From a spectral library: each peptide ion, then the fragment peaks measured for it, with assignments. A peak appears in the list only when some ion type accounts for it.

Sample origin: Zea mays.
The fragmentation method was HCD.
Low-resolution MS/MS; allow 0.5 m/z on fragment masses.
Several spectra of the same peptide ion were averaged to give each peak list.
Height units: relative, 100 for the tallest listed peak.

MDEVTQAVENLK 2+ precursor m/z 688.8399
902.55  100.0 y8; 673.46  47.2 y6; 503.34  35.6 y4; 903.51  30.1 y8 isotope; 374.31  26.7 y3; 602.44  24.5 y5; 1001.63  23.2 y9; 147.08  18.3 y1;
801.63  17.0 y7; 485.34  16.8 y4-H2O; 260.25  15.5 y2; 674.45  14.0 y6 isotope; 357.26  13.2 y3-NH3; 783.49  10.3 y7-H2O
Certainty: confident, 99%

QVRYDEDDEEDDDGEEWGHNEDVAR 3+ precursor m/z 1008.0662
897.51  100.0 y8; 1083.55  66.0 y9; 700.15  64.9 y12++; 1021.56  60.0 b8; 345.35  59.2 y3; 703.45  55.9 y6; 757.61  38.1 y13++; 840.52  35.4 y7;
159.11  33.9 imm. W; 704.46  32.5 y6 isotope; 589.37  25.0 y5; 1150.54  23.0 b9; 607.00  23.0 y10++; 1624.69  22.9 b13; 460.37  22.3 y4; 1133.54  21.6 b9-NH3;
1004.56  19.3 b8-NH3; 246.26  17.8 y2; 1151.66  17.3 b9 isotope; 1607.66  15.8 b13-NH3; 1625.72  13.9 b13 isotope; 1608.70  12.3 b13-NH3 isotope; 993.48  7.6 a8
Certainty: confident, 99%